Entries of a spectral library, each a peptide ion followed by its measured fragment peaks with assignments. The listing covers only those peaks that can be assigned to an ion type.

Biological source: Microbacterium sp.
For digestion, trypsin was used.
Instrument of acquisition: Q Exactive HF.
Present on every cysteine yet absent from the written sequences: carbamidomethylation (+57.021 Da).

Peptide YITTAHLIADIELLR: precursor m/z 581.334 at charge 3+
136.076	100	imm(Y)
175.120	8	y1
209.104	8	int(AH)
249.160	44	a2
251.150	2	int(HL)
277.155	4	b2
411.199	10	int(TTAH)
643.415	12	y5
758.443	3	y6
829.479	14	y7
942.572	21	y8
1055.650	10	y9
ID confidence: very strong

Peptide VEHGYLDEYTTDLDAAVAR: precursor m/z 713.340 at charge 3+
158.092	10	y1-NH3
171.113	12	int(AV)
175.119	47	y1
201.124	29	a2
229.119	14	b2
246.155	16	y2
258.109	14	int(DAA)
366.176	12	b3
416.263	15	y4
487.302	65	y5
586.256	10	b5
602.323	100	y6
715.411	57	y7
814.373	14	b7
830.438	59	y8
931.485	50	y9
943.418	53	b8
1032.531	14	y10
1106.473	33	b9
ID confidence: very strong

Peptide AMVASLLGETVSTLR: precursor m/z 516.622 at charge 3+
143.118	8	int(VA-CO)
171.113	13	int(VA)
173.129	42	int(SL-CO)
175.090	72	a2
175.119	40	y1
187.071	15	int(GE)
189.087	7	int(ST)
201.123	11	int(SL)
203.085	44	b2
215.141	8	int(TL)
288.205	8	y2
389.252	9	y3
476.282	100	y4
575.354	37	y5
676.399	37	y6
844.458	11	y8-H2O
862.463	39	y8
957.541	8	y9-H2O
975.539	8	y9
ID confidence: very strong

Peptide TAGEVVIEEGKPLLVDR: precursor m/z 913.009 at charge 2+
145.097	12	a2
173.092	21	b2
175.119	42	y1
187.072	16	int(GE)
230.115	14	b3
258.109	5	int(AGE)
286.141	21	int(GEV)
290.147	12	y2
331.162	5	a4
341.146	10	b4-H2O
357.176	4	int(AGEV)
359.156	48	b4
389.214	5	y3
430.231	15	a5
440.213	26	b5-H2O
458.226	41	b5
502.294	3	y4
529.300	5	a6
539.282	20	b6-H2O
557.293	30	b6
670.378	6	b7
712.436	65	y6
840.527	14	y7
897.553	46	y8
928.453	4	b9
1008.587	4	y9-H2O
1026.597	38	y9
1155.637	75	y10
1268.721	100	y11
1367.787	67	y12
1466.855	15	y13
1650.899	5	b16
ID confidence: very strong